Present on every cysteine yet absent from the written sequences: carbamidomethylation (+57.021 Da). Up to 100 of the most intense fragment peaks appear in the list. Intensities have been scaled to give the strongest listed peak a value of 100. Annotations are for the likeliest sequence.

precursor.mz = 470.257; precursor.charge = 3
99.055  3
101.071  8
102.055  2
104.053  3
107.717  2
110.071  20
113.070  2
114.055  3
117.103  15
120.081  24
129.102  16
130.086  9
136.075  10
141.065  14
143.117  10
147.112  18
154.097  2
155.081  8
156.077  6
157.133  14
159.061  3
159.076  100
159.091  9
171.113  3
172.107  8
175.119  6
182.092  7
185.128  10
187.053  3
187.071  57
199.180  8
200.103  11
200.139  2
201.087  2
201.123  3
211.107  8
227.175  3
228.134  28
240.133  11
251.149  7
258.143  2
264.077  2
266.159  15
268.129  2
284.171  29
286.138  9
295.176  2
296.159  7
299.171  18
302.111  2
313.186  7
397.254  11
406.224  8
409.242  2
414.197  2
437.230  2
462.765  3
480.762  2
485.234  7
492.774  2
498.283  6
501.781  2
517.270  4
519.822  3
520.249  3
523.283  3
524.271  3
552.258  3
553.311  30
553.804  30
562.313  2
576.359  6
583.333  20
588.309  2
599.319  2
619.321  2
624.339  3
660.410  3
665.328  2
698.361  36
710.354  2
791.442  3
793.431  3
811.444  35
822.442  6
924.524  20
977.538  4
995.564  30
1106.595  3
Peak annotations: 101.071 is immonium Q | 110.071 is immonium H | 129.102 is y1-18 | 130.086 is y1-17 | 143.117 is internal-AV-28 | 147.112 is y1 | 157.133 is internal-AL-28 | 159.076 is a2 | 159.091 is immonium W | 171.113 is internal-AV | 172.107 is internal-QA-28 | 185.128 is internal-AL | 187.071 is b2 | 199.180 is internal-LL-28 | 200.103 is internal-QA | 200.139 is internal-VQ-28 | 227.175 is internal-LL | 228.134 is internal-VQ | 251.149 is internal-LH | 258.143 is a3 | 266.159 is y2-18 | 268.129 is b3-18 | 284.171 is y2 | 286.138 is b3 | 299.171 is internal-AVQ | 302.111 is internal-DW | 313.186 is internal-QAL | 397.254 is y3 | 406.224 is y6^2+ | 414.197 is b4 | 437.230 is internal-WLH | 462.765 is y7^2+ | 485.234 is b5 | 498.283 is y8^2+ | 552.258 is internal-DWLH | 553.311 is y9-18^2+ | 553.804 is y9-17^2+ | 562.313 is y9^2+ | 583.333 is y4 | 698.361 is y5 | 793.431 is y6-18 | 811.444 is y6 | 924.524 is y7 | 995.564 is y8 | 1106.595 is y9-17
First choice: DAVQALLDWLHK (confident, 99%)
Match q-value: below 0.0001
Protein match: Microtubule-actin cross-linking factor 1 (A0A7M7Q4I4)
Location: 7333-7344
Measured neutral mass: 1407.749 Da

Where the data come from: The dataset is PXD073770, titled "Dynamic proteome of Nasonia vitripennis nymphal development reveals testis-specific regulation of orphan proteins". The biological material was derived from Nasonia vitripennis. The proteins had been digested by trypsin. Measurements were performed with Q Exactive HF as the instrument.